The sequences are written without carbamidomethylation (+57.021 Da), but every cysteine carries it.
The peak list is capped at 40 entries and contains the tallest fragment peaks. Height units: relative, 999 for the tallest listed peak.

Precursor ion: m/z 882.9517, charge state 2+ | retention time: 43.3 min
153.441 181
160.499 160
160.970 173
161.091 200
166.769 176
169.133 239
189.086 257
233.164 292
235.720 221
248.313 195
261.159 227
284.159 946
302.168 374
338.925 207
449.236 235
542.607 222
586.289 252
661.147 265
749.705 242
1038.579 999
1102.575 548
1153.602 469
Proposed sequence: TSIFVDPVLEM[Oxidation]IEGAK, probability 90%
Mods: oxidation on M11
Formula: C79H129N17O26S
Theoretical neutral mass: 1763.9015 Da
Explained intensity: 60%
Cleavages seen: 4 of 15
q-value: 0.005
Observed mass: 1763.889 Da
Stretches of unproven order: T1-S2, V5-D6, P7-K16
Explained peaks: 161.091 [a2]; 189.086 [b2]; 284.159 [b3-H2O]; 302.168 [b3]; 449.236 [b4]; 586.289 [int PVLEM[Oxidation]]; 1038.579 [y10-CH4SO]; 1102.575 [y10]; 1153.602 [y11-CH4SO]

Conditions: Material from Flavobacterium johnsoniae UW101 was analysed. Conditions of this sample: strain: UW101; material: soluble fraction; extract: SDS-PAGE gel bands, trypsin digest. Proteolysis: trypsin. Instrument for these spectra: Orbitrap Fusion Lumos.